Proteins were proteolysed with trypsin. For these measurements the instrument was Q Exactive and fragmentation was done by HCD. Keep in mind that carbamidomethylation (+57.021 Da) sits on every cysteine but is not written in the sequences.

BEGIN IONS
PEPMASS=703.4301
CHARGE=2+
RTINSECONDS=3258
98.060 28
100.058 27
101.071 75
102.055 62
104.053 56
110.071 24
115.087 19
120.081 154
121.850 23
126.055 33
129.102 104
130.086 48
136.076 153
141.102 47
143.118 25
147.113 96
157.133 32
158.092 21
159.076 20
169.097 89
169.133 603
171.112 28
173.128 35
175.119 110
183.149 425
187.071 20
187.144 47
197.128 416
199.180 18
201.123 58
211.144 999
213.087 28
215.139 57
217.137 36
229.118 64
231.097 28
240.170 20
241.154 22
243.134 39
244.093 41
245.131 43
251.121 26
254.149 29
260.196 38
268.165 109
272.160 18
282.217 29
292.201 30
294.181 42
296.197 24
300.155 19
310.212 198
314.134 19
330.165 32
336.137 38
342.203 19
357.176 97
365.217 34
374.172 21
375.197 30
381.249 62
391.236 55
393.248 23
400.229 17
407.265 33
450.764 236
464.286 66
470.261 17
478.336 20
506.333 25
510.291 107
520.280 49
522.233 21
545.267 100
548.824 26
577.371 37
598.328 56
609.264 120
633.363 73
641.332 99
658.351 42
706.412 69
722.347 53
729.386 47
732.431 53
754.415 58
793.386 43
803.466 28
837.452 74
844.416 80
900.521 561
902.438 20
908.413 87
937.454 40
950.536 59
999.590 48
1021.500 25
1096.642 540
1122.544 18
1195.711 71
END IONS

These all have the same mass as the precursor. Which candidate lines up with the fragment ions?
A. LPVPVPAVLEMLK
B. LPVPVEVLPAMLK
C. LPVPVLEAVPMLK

The peptide is LPVPVPAVLEMLK (A).

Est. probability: 0.99
Fragment annotation:
imm. E: 102.06
imm. M: 104.05
y1-H2O: 129.10
y1-NH3: 130.09
int. PA-CO: 141.10
int. AV-CO: 143.12
y1: 147.11
int. PA: 169.10
int. PV-CO: 169.13
int. AV: 171.11
a2: 183.15
int. PV: 197.13
b2: 211.14
int. LE-CO: 215.14
int. ML-CO: 217.14
int. LE: 243.13
int. ML: 245.13
y2: 260.20
int. VPA: 268.17
a3: 282.22
b3-H2O: 292.20
int. PVP: 294.18
int. VPV: 296.20
b3: 310.21
int. VLE: 342.20
int. PVPA: 365.22
int. LEM: 374.17
int. PAVL: 381.25
y3: 391.24
int. PVPV: 393.25
b4: 407.27
y8 2+: 450.76
int. PVPAV: 464.29
a5: 478.34
b5: 506.33
int. PAVLE: 510.29
y4: 520.28
y10 2+: 548.82
int. PVPAVL: 577.37
y5: 633.36
int. PAVLEM: 641.33
y6: 732.43
y7: 803.47
y8: 900.52
y9: 999.59
y10: 1096.64
y11: 1195.71